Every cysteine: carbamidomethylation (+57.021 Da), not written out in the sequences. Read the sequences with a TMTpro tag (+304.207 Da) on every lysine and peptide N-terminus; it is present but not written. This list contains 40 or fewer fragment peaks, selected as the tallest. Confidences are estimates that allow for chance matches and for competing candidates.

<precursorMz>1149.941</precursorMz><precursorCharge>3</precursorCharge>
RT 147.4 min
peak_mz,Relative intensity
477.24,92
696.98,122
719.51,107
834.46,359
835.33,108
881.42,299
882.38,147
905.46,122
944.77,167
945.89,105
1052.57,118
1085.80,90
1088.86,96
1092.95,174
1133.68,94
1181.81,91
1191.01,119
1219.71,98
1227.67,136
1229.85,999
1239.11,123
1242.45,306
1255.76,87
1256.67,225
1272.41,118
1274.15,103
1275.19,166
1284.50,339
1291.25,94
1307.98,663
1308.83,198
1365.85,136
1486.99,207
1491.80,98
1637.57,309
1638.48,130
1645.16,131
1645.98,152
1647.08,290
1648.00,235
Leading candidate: GDLEN[Deamidated]AFLNLVQCIQNKPLYFADR (fairly confident)
PTMs: deamidation on N5; Formula: C143[13C]14H245N35[15N]4O45S; Monoisotopic mass: 3446.8154 Da; Cleavages seen: 9 of 23; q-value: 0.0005; Measured neutral mass: 3446.801 Da; Order not shown by the fragments: G1-D2, L3-E4, L8-L10, Q12-K17, P18-D23
Annotation:
477.24,b2
696.98,b10++
719.51,b4
834.46,b5
835.33,b5 13C
881.42,y7
882.38,y7 13C
905.46,b6
1052.57,b7
1272.41,y18++
1275.19,b17-H2O++
1284.50,b17++
1307.98,y19++
1491.80,b11
1637.57,b23++

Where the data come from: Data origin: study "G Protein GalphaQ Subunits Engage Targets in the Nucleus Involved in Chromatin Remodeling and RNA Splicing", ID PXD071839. Organism of origin: Homo sapiens. Sample conditions: strain: HEK293A; material: cells; extract: streptavidin pulldown of biotinylated proteins; multiplexed conditions: Galphaq(Q209L)-TurboID, Galphaq(wild type)-TurboID, TurboID-CaaX control. Enzyme used for proteolysis: trypsin. Precursors were fragmented using CID; instrument: Orbitrap Fusion. Fragments were measured at unit resolution, so match them within 0.5 m/z.